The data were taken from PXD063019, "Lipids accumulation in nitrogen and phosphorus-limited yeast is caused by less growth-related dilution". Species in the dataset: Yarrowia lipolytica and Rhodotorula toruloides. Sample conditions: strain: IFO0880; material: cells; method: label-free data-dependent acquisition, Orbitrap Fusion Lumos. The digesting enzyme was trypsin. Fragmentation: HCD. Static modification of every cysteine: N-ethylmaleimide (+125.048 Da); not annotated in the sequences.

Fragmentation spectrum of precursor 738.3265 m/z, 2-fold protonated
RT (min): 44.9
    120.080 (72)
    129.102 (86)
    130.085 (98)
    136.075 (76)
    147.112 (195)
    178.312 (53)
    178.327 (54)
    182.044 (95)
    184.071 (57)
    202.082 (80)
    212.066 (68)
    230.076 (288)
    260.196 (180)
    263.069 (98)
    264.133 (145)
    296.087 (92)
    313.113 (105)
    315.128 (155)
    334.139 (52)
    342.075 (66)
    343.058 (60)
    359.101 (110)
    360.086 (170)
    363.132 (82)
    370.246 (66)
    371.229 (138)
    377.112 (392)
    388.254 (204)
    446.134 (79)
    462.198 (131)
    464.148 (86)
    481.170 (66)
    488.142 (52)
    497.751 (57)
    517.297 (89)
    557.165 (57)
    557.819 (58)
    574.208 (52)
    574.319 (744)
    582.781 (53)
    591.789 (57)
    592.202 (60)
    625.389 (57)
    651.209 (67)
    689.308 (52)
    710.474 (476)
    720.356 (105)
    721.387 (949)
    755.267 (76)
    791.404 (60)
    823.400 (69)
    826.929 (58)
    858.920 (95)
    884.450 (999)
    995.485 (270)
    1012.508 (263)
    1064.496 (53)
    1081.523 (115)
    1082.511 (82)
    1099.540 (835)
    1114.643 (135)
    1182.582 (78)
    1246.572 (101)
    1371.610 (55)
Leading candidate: NDM[Oxidation]SQYFGEQLK, probability 99%
Formula: C63H94N16O23S | Calculated monoisotopic mass: 1474.6398 Da | Precursor error: -0.9 ppm | Bond coverage: 10 of 11 | Precursor neutral mass: 1474.638 Da
Ion assignments: 884.450 [y7+]; 721.387 [y6+]; 1099.540 [y9+]; 574.319 [y5+]; 377.112 [b3+]; 230.076 [b2+]; 995.485 [y8-NH3+]; 1012.508 [y8+]; 388.254 [y3+]; 147.112 [y1+]; 260.196 [y2+]; 360.086 [b3-NH3+]; 315.128 [int(GEQ)]; 371.229 [y3-NH3+]; 462.198 [int(FGEQ)]; 1081.523 [y9-H2O+]; 359.101 [b3-H2O+]; 313.113 [b3-CH4SO+]; 1246.572 [y10+]; 130.085 [y1-NH3+]; 263.069 [int(DM[Oxidation])]; 517.297 [y4+]; 129.102 [y1-H2O+]; 464.148 [b4+]; 1082.511 [y9-NH3+]; 363.132 [int(M[Oxidation]SQ)]; 202.082 [a2+]; 446.134 [b4-H2O+]; 1182.582 [y10-CH4SO+]; 136.075 [immonium Y]; 755.267 [b6+]; 120.080 [immonium F]; 212.066 [b2-H2O+]; 370.246 [y3-H2O+]; 592.202 [b5+]; 497.751 [y8-H2O++]; 334.139 [int(FGE)]